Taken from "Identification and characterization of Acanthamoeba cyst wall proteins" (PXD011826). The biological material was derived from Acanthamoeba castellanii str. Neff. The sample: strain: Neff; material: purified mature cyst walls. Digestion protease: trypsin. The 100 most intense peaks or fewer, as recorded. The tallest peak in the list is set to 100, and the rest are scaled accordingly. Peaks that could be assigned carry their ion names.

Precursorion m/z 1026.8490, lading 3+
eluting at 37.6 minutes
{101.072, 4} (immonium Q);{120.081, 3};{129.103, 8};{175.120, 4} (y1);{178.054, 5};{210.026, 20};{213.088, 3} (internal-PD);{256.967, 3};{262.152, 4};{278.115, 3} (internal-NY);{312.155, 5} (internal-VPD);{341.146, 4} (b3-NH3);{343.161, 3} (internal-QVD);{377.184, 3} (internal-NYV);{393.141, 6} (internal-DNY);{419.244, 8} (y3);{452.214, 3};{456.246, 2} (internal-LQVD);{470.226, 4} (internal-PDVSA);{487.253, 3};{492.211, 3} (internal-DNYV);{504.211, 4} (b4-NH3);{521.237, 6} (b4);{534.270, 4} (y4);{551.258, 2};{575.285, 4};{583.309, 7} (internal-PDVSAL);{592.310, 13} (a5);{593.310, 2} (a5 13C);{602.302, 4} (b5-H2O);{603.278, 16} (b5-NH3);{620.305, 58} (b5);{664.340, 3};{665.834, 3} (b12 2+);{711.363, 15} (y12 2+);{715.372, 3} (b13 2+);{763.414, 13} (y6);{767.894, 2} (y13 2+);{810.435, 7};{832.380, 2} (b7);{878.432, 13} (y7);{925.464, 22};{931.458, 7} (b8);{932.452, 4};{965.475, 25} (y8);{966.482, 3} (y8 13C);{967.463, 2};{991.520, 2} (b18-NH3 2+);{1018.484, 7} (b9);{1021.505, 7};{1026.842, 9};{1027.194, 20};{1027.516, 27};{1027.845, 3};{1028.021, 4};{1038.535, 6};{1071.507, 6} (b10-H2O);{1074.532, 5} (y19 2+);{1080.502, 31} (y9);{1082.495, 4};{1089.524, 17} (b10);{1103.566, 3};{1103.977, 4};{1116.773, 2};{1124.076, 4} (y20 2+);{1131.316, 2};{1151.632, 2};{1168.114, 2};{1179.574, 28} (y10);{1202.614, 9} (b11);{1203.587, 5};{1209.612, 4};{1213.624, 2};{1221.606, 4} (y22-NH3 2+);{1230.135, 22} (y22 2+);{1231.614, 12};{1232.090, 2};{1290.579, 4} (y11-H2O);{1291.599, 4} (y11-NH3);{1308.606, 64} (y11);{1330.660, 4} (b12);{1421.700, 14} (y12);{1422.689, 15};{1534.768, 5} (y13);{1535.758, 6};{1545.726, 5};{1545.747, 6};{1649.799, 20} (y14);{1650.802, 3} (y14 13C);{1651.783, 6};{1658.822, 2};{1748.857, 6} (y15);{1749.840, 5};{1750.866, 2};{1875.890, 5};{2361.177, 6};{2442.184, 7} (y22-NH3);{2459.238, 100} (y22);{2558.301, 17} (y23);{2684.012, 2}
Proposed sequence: KDNYVPDVSALQVDLIEVDSDTKDMLR
How sure: 0.99
Monoisotopic mass: 3077.5227 Da
Error: +0.8 ppm
Intensity explained: 70%
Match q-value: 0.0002
Protein match: Ribosomal protein S17, putative (ACA1_181970, L8HA34)
Order not fixed by the main ion series: K1-Y4, P6-D7, T22-K23, M25-L26